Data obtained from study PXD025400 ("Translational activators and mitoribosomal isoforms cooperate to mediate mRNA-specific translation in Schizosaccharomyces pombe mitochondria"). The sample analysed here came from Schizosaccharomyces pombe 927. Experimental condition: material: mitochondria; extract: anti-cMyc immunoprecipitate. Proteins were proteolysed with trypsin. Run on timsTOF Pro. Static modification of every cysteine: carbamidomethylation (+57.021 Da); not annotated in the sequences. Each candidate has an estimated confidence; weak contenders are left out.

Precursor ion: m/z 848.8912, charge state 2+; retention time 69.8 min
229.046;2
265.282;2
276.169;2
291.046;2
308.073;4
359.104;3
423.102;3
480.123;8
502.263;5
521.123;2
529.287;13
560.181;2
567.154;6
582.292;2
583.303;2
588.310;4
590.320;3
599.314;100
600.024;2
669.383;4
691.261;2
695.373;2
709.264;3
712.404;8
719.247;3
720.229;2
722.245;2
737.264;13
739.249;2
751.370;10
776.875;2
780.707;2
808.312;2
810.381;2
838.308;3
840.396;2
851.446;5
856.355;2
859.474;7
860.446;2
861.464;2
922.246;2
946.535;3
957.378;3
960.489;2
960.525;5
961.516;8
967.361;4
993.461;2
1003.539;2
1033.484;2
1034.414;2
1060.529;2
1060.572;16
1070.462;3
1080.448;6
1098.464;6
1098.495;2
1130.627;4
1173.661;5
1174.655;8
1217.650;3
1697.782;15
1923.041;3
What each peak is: 276.169 = y2; 502.263 = y4; 599.314 = y5; 712.404 = y6; 859.474 = y7; 960.525 = y8; 1130.627 = y10; 1217.650 = y11; 308.073 = b2; 423.102 = b3; 480.123 = b4; 567.154 = b5; 737.264 = b7; 838.308 = b8; 1098.464 = b10; 582.292 = y5-NH3; 695.373 = y6-NH3; 359.104 = b3-CH4SO; 560.181 = b6-CH4SO; 719.247 = b7-H2O; 967.361 = b9-H2O; 1080.448 = b10-H2O; 709.264 = a7; 1070.462 = a10
Leading candidate: M[Oxidation]CDGSGITFLPPETR (confidence 0.99)
Mods: oxidation on M1; Calculated mass: 1695.7596 Da; Error: +4.8 ppm; Backbone bonds with an ion: 10 of 14; Precursor neutral mass: 1695.768 Da; Order taken from the database: M1-C2, G6-I7, P12-E13, T14-R15